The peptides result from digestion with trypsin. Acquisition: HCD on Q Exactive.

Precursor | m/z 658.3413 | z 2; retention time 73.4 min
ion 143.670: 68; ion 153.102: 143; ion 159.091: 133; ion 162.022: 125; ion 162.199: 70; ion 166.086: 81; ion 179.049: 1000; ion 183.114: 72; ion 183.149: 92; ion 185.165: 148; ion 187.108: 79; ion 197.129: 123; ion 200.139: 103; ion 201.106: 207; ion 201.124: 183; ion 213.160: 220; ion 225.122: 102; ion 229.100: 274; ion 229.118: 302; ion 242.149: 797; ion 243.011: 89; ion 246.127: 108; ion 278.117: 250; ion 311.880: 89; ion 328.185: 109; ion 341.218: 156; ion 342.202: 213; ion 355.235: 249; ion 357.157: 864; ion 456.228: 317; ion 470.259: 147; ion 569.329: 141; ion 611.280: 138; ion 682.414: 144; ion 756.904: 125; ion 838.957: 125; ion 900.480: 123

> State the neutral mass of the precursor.
1314.668 Da, the result of (m/z minus 1.00728) times 2.

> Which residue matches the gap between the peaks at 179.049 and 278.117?
The gap amounts to 99.068; the matching residue is valine (V) at residue mass 99.068.

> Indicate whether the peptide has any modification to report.
Yes, it has carbamidomethylation on C11.

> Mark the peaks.
179.049 (y1) | 225.122 (b2-NH3) | 242.149 (b2) | 278.117 (y2) | 328.185 (int. VEV) | 341.218 (int. QIV) | 342.202 (int. IVE) | 355.235 (b3) | 357.157 (int. PMQ) | 456.228 (int. VPMQ) | 470.259 (int. QIVE) | 682.414 (b6)

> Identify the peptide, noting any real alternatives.
IQIVEVPMQVC(+57.02)
Reliability: very strong, 99%

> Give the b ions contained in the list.
b2, b3 and b6.